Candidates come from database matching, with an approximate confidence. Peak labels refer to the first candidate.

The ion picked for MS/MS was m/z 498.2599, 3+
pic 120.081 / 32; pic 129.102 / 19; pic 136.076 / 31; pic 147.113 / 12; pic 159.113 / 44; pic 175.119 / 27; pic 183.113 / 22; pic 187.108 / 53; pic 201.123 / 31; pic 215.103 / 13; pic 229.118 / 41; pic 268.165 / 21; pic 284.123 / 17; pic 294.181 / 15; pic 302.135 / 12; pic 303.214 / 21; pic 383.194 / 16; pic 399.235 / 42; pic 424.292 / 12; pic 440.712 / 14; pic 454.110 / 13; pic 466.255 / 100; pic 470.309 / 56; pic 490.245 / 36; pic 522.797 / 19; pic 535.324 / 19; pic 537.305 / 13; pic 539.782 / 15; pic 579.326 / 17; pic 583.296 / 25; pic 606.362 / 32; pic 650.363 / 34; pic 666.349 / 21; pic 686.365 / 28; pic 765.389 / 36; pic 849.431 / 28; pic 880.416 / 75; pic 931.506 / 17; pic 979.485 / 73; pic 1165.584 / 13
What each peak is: 120.081 is immonium F; 159.113 is int(VS-CO); 175.119 is y1; 187.108 is int(VS); 201.123 is a2; 215.103 is int(DV); 229.118 is b2; 284.123 is int(DVS-H2O); 302.135 is int(DVS); 303.214 is y2; 383.194 is y6++; 440.712 is y7++; 490.245 is y8++; 539.782 is y9++; 579.326 is y4; 583.296 is y10++; 650.363 is y5; 765.389 is y6; 880.416 is y7; 979.485 is y8; 1165.584 is y10
Leading candidate: LDVSVVDDAFEKR - very strong, 99%
Formula: C65H105N17O23; Calculated mass: 1491.7569 Da; Precursor error: +0.6 ppm; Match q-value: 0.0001; Taxon: Toxoplasma gondii; Observed mass: 1491.758 Da; Order not fixed by the main ion series: L1-D2, F10-E11

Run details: Material from Toxoplasma gondii GT1 was analysed. Sample conditions: material: tachyzoites. The proteins were cleaved with trypsin. Source instrument: Q Exactive.